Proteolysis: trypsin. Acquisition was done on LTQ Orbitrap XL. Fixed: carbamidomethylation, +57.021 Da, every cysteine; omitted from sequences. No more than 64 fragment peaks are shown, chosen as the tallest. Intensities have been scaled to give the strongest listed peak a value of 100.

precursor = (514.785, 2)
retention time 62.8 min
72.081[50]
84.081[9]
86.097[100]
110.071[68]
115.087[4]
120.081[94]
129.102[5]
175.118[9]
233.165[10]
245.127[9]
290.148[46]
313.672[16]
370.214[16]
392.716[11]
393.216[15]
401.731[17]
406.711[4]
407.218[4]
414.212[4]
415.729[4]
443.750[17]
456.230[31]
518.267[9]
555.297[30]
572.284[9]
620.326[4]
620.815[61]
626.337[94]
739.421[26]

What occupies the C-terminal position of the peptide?
Residue: arginine (R).

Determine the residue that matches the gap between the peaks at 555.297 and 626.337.
Peak-to-peak difference 71.040; matches alanine (A), residue mass 71.037.

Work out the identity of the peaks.
* 72.081 = imm(V)
* 86.097 = imm(L/I)
* 110.071 = imm(H)
* 115.087 = a2
* 120.081 = imm(F)
* 175.118 = y1
* 290.148 = b3
* 313.672 = y6++
* 370.214 = y7++
* 443.750 = y8++
* 456.230 = y4
* 555.297 = y5
* 626.337 = y6
* 739.421 = y7

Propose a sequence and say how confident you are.
AAFIAVHSGR
Certainty: near certain
Other contenders: none found

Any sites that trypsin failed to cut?
No missed cleavages.

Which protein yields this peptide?
Transcription-repair-coupling factor (mfd, Q88KZ1), residues 643 to 652.

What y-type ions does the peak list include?
y1, y4, y5, y6, y7 and y8.